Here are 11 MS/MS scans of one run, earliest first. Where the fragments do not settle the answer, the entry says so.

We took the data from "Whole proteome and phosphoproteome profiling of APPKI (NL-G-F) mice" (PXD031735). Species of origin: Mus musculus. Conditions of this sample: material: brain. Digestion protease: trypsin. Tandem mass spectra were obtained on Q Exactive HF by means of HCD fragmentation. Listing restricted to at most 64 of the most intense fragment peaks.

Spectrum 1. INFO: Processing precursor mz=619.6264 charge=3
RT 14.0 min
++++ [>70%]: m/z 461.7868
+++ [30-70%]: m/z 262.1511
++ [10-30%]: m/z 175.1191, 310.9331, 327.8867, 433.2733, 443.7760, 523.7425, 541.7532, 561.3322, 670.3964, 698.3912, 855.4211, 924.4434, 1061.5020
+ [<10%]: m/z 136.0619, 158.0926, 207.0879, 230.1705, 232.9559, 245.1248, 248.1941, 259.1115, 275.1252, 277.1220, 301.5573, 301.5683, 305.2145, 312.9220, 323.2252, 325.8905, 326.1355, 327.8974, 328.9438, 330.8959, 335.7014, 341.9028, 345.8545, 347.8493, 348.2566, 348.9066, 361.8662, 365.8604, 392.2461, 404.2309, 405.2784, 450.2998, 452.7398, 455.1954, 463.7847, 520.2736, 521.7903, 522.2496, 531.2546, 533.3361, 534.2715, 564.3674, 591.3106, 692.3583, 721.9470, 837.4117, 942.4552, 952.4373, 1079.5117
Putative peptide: (+304.21)-QQHHS(+79.97)YTSLESR (0.99)
Intensity explained: 35%
Neutral mass: 1855.857 Da
Matched peaks:
158.0926 → y1-NH3
175.1191 → y1
245.1248 → y2-NH3
262.1511 → y2
305.2145 → cleaved tag
405.2784 → a1
433.2733 → b1
452.7398 → b5-H3PO4++
531.2546 → y9-H3PO4++
533.3361 → a2
534.2715 → b6-H3PO4++
561.3322 → b2
591.3106 → y5
670.3964 → a3
692.3583 → y6
698.3912 → b3
837.4117 → y7-H2O
855.4211 → y7
924.4434 → y8-H3PO4
1061.5020 → y9-H3PO4

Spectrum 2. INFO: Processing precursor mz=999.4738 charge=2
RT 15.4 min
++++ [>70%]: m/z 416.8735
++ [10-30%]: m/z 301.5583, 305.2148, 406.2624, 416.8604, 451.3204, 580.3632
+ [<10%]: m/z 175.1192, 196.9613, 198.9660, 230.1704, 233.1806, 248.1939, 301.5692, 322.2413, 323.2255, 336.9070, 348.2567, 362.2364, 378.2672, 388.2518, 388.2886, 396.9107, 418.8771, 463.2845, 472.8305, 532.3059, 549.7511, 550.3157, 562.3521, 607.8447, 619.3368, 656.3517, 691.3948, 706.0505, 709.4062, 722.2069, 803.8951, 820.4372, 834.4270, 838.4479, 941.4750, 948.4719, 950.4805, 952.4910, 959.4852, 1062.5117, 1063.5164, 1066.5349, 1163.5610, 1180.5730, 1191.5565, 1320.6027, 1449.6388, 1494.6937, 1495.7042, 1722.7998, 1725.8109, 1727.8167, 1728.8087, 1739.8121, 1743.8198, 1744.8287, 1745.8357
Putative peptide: (+304.21)-TGSS(+79.97)TNNNEEEK(+304.21) (0.80); alternatively (+304.21)-TGSST(+79.97)NNNEEEK(+304.21) (0.10); alternatively (+304.21)-TGS(+79.97)STNNNEEEK(+304.21) (0.10)
Neutral mass: 1996.933 Da
Matched peaks (top candidate):
305.2148 → cleaved tag
378.2672 → a1
406.2624 → b1
451.3204 → y1
463.2845 → b2
532.3059 → b3-H2O
550.3157 → b3
562.3521 → y2-H2O
580.3632 → y2
619.3368 → b4-H3PO4
691.3948 → y3-H2O
709.4062 → y3
820.4372 → y4-H2O
834.4270 → b6-H3PO4
838.4479 → y4
948.4719 → b7-H3PO4
950.4805 → prec-H3PO4++
952.4910 → y5
1062.5117 → b8-H3PO4
1063.5164 → b8-H3PO4 isotope
1066.5349 → y6
1163.5610 → y7-NH3
1180.5730 → y7
1191.5565 → b9-H3PO4
1320.6027 → b10-H3PO4
1449.6388 → b11-H3PO4
1494.6937 → y11-H3PO4
1495.7042 → y11-H3PO4 isotope

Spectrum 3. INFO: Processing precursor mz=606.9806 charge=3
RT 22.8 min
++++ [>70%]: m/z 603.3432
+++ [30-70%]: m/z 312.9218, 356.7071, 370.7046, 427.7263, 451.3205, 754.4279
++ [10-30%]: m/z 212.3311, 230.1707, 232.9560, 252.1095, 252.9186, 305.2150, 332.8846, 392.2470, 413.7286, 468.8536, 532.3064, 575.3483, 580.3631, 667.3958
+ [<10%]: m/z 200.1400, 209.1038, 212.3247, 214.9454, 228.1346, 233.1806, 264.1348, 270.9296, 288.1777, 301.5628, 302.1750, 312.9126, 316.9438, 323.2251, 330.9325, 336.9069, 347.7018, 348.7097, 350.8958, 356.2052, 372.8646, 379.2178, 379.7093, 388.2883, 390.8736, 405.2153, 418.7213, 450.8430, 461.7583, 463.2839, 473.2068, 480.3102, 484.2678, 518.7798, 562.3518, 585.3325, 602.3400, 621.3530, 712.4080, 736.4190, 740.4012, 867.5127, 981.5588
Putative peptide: (+304.21)-SAS(+79.97)AHNLSSEK(+304.21) (0.99)
Intensity explained: 52%
Neutral mass: 1817.920 Da
Matched peaks:
200.1400 → int NL-CO
209.1038 → int AH
228.1346 → int NL
252.1095 → int HN
305.2150 → cleaved tag
370.7046 → b5-H3PO4++
392.2470 → b1
427.7263 → b6-H3PO4++
451.3205 → y1
463.2839 → b2
484.2678 → b7-H3PO4++
532.3064 → b3-H3PO4
562.3518 → y2-H2O
580.3631 → y2
603.3432 → b4-H3PO4
667.3958 → y3
736.4190 → y4-H2O
740.4012 → b5-H3PO4
754.4279 → y4
867.5127 → y5
981.5588 → y6

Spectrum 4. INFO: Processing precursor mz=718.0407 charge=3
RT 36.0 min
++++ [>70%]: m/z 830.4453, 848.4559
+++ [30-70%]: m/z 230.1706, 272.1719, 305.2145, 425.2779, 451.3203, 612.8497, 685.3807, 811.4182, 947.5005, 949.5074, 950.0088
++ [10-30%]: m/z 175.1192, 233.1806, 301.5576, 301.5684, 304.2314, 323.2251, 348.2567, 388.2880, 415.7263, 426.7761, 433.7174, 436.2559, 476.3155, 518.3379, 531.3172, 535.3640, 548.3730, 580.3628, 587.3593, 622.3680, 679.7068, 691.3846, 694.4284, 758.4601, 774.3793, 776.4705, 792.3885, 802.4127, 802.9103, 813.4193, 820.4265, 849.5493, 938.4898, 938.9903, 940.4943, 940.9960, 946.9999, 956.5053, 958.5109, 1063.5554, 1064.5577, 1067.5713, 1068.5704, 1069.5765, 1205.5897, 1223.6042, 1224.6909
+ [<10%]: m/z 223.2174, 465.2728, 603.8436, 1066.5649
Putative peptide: (+304.21)-GRS(+79.97)QDYPDRLEK(+304.21) (0.99)
Intensity explained: 35%
Neutral mass: 2151.100 Da
Matched peaks:
305.2145 → cleaved tag
415.7263 → b5-H3PO4++
425.2779 → y4++
451.3203 → y1
518.3379 → b2
531.3172 → y6++
580.3628 → y2
587.3593 → b3-H3PO4
603.8436 → y7-H2O++
612.8497 → y7++
685.3807 → prec-H3PO4+++
802.4127 → b11-H3PO4++
802.9103 → b11-H3PO4++ isotope
830.4453 → b5-H3PO4
849.5493 → y4
1205.5897 → b8-H3PO4
1224.6909 → y7

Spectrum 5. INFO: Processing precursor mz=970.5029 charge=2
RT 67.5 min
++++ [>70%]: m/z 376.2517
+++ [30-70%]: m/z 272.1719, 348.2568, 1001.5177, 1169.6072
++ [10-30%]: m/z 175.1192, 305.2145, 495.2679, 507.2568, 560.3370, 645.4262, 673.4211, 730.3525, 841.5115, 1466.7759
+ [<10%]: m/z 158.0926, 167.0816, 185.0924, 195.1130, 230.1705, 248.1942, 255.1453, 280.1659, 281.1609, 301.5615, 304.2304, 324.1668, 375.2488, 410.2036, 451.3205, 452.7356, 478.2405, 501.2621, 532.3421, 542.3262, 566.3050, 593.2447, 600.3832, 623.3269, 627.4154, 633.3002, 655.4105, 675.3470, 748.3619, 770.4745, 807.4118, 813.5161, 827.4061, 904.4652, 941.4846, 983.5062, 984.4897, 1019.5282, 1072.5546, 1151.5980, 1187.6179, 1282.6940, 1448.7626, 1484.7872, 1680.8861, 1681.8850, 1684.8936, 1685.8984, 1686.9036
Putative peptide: (+304.21)-APSLPAPPPSGAPGS(+79.97)PR (0.99)
Intensity explained: 79%
Neutral mass: 1938.991 Da
Matched peaks:
158.0926 → y1-NH3
167.0816 → int PS-H2O
175.1192 → y1
185.0924 → int PS
195.1130 → int PP
255.1453 → y2-NH3
272.1719 → y2
305.2145 → cleaved tag
348.2568 → a1
376.2517 → b1
410.2036 → int PPSGA
452.7356 → y10-H3PO4++
495.2679 → y5-H3PO4
501.2621 → y11-H3PO4++
507.2568 → int PPPSGA
532.3421 → a3
542.3262 → b3-H2O
560.3370 → b3
566.3050 → y6-H3PO4
593.2447 → y5
623.3269 → y7-H3PO4
645.4262 → a4
655.4105 → b4-H2O
673.4211 → b4
770.4745 → b5
807.4118 → y9-H3PO4
813.5161 → a6
841.5115 → b6
904.4652 → y10-H3PO4
1001.5177 → y11-H3PO4
1072.5546 → y12-H3PO4
1169.6072 → y13-H3PO4
1282.6940 → y14-H3PO4
1466.7759 → y16-H3PO4

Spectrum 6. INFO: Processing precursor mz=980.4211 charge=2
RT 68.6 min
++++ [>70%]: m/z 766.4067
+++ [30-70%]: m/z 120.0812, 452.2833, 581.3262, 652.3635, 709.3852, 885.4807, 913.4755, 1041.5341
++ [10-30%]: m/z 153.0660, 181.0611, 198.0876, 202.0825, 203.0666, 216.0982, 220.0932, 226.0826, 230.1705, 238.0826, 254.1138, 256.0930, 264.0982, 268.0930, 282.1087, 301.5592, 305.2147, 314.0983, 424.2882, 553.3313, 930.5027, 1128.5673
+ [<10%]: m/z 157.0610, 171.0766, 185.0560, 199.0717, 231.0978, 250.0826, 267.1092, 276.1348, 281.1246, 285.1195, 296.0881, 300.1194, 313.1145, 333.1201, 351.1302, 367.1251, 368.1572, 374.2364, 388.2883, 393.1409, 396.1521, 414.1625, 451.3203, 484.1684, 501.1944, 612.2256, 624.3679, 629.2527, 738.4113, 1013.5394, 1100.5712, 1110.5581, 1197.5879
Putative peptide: (+304.21)-FEAGGFQSSQS(+79.97)TENS (0.60); alternatively (+304.21)-FEAGGFQSS(+79.97)QSTENS (0.20); alternatively (+304.21)-FEAGGFQSSQST(+79.97)ENS (0.15)
Neutral mass: 1958.828 Da
Matched peaks (top candidate):
120.0812 → Imm-F
198.0876 → int QS-H2O
202.0825 → y2-H2O
203.0666 → y2-NH3
216.0982 → int QS
220.0932 → y2
231.0978 → int TE
276.1348 → int FQ
305.2147 → cleaved tag
424.2882 → a1
452.2833 → b1
553.3313 → a2
581.3262 → b2
624.3679 → a3
652.3635 → b3
709.3852 → b4
738.4113 → a5
766.4067 → b5
885.4807 → a6
913.4755 → b6
1013.5394 → a7
1041.5341 → b7
1100.5712 → a8
1110.5581 → b8-H2O
1128.5673 → b8
1197.5879 → b9-H2O

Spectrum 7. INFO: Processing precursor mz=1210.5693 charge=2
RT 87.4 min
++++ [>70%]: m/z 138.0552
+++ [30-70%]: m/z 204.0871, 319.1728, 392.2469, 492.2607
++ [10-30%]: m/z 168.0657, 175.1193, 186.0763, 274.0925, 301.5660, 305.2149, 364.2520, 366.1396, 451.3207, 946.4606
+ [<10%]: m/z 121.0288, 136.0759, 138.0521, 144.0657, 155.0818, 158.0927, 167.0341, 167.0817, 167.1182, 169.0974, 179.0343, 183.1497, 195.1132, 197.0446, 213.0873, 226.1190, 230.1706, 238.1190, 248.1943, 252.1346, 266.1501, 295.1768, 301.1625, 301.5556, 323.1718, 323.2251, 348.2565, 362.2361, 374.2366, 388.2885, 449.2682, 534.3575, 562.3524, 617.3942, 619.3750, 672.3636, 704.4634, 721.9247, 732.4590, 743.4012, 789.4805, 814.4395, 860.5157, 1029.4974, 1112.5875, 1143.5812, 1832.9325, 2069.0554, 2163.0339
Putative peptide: (+304.21)-SGLGLGAAS(+79.97)ASTSGSGPADSVMR (0.45); alternatively (+304.21)-SGLGLGAASAS(+79.97)TSGSGPADSVMR (0.15); alternatively (+304.21)-SGLGLGAASASTSGS(+79.97)GPADSVMR (0.10); alternatively (+304.21)-SGLGLGAASASTS(+79.97)GSGPADSVMR (0.10)
Neutral mass: 2419.124 Da
Matched peaks (top candidate):
158.0927 → y1-NH3
175.1193 → y1
226.1190 → int GPA
305.2149 → cleaved tag
364.2520 → a1
392.2469 → b1
449.2682 → b2
492.2607 → y4
534.3575 → a3
562.3524 → b3
619.3750 → b4
704.4634 → a5
732.4590 → b5
789.4805 → b6
860.5157 → b7

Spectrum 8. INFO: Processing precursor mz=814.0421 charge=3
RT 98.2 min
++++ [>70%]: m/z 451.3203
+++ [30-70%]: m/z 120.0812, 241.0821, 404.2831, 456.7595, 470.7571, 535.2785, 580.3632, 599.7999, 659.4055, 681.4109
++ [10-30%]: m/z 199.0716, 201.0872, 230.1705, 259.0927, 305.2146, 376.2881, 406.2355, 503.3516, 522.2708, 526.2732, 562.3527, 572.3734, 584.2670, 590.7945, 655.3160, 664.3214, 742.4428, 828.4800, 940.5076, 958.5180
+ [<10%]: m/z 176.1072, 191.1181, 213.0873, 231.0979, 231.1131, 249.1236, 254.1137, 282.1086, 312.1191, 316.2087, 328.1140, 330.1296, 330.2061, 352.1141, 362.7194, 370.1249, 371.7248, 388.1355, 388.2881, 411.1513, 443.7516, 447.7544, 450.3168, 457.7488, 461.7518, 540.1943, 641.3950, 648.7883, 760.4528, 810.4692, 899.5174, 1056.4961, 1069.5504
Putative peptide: (+304.21)-VVS(+79.97)STS(+79.97)EEEEAFTEK(+304.21) (0.80); alternatively (+304.21)-VVSS(+79.97)TS(+79.97)EEEEAFTEK(+304.21) (0.15)
Neutral mass: 2439.104 Da
Matched peaks (top candidate):
120.0812 → Imm-F
201.0872 → int EA
213.0873 → int TE-H2O
231.0979 → int TE
231.1131 → int FT-H2O
241.0821 → int EE-H2O
249.1236 → int FT
259.0927 → int EE
305.2146 → cleaved tag
312.1191 → int EEA-H2O
330.1296 → int EEA
370.1249 → int EEE-H2O
376.2881 → a1
388.1355 → int EEE
404.2831 → b1
451.3203 → y1
503.3516 → b2
562.3527 → y2-H2O
572.3734 → b3-H3PO4
580.3632 → y2
659.4055 → b4-H3PO4
681.4109 → y3
760.4528 → b5-H3PO4
810.4692 → y4-H2O
828.4800 → y4
899.5174 → y5
1056.4961 → b7-H3PO4

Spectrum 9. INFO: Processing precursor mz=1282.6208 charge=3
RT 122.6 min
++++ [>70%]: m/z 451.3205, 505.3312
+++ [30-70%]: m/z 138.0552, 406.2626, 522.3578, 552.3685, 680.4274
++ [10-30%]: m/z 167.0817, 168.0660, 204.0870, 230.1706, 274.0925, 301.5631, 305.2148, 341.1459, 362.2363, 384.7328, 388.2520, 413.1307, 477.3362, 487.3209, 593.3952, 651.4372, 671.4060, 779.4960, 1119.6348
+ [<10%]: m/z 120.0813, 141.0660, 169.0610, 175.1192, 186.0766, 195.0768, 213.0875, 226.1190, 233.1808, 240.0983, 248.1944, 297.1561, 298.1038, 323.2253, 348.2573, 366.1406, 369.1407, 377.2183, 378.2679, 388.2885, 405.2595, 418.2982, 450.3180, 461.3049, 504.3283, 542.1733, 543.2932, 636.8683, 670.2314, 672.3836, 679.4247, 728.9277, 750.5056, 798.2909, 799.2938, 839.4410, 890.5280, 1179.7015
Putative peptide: (+304.21)-TVPS(+79.97)PPIS(+79.97)PQALVEGENDEQSSPDQVSAAK(+304.21) (0.70); alternatively (+304.21)-TVPS(+79.97)PPISPQALVEGENDEQSS(+79.97)PDQVSAAK(+304.21) (0.10); alternatively (+304.21)-TVPSPPIS(+79.97)PQALVEGENDEQSS(+79.97)PDQVSAAK(+304.21) (0.05)
Neutral mass: 3844.841 Da
Matched peaks (top candidate):
213.0875 → int PD
226.1190 → int PQ
297.1561 → int PQA
305.2148 → cleaved tag
341.1459 → int PDQ
378.2679 → a1
406.2626 → b1
451.3205 → y1
477.3362 → a2
487.3209 → b2-H2O
505.3312 → b2
522.3578 → y2
593.3952 → y3
671.4060 → b4-H3PO4
680.4274 → y4
779.4960 → y5
890.5280 → y6-NH3
1119.6348 → y8

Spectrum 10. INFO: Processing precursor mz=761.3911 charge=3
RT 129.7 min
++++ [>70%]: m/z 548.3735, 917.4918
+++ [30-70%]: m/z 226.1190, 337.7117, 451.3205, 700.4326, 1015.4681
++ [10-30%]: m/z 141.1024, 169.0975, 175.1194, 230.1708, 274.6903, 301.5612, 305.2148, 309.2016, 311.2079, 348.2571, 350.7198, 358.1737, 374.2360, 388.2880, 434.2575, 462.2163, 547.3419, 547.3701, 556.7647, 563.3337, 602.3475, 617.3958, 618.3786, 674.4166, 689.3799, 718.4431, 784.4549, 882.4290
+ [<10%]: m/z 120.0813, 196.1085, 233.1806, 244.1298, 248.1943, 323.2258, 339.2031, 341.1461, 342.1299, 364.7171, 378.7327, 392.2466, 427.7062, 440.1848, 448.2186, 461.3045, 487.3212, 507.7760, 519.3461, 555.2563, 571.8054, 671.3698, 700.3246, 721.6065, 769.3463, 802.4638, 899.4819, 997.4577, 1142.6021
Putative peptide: (+304.21)-S(+79.97)LDSLDPAGLLTS(+79.97)PK(+304.21) (0.98)
Intensity explained: 49%
Neutral mass: 2281.151 Da
Matched peaks:
226.1190 → int PAG
274.6903 → y2++
305.2148 → cleaved tag
309.2016 → y3-H3PO4++
339.2031 → int PAGL
341.1461 → int DPAG
451.3205 → y1
487.3212 → b2-H3PO4
548.3735 → y2
602.3475 → b3-H3PO4
617.3958 → y3-H3PO4
689.3799 → b4-H3PO4
700.3246 → b3
718.4431 → y4-H3PO4
769.3463 → b4-H2O
802.4638 → b5-H3PO4
882.4290 → b5-H2O
917.4918 → b6-H3PO4
997.4577 → b6-H2O
1015.4681 → b6
1142.6021 → b9-H3PO4

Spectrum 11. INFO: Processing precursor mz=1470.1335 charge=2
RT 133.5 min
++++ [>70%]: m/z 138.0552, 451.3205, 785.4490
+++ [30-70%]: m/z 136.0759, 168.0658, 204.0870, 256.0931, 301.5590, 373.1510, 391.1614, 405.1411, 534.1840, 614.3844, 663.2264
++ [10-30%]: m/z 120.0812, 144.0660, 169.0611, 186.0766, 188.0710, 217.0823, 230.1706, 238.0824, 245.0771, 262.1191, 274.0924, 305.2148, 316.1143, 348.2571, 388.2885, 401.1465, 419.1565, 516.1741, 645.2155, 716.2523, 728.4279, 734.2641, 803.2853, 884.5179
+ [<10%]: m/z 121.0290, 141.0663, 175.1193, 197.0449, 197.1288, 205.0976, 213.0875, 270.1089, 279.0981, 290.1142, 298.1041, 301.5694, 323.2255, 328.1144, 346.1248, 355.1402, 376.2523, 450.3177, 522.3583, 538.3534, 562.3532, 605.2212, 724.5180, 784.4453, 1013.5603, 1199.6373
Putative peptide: (+42.01)-S(+79.97)GSYDEASEEITDSFWEVGNYK(+304.21) (0.80); alternatively (+42.01)-SGS(+79.97)YDEASEEITDSFWEVGNYK(+304.21) (0.15)
Neutral mass: 2938.252 Da
Matched peaks (top candidate):
120.0812 → Imm-F
136.0759 → Imm-Y
169.0611 → b2-H3PO4
217.0823 → int SE
245.0771 → int DE
256.0931 → b3-H3PO4
279.0981 → int YD
298.1041 → int DEA-H2O
305.2148 → cleaved tag
316.1143 → int DEA
328.1144 → int SEE-H2O
346.1248 → int SEE
419.1565 → b4-H3PO4
451.3205 → y1
534.1840 → b5-H3PO4
614.3844 → y2
663.2264 → b6-H3PO4
728.4279 → y3
734.2641 → b7-H3PO4
785.4490 → y4
884.5179 → y5
1013.5603 → y6
1199.6373 → y7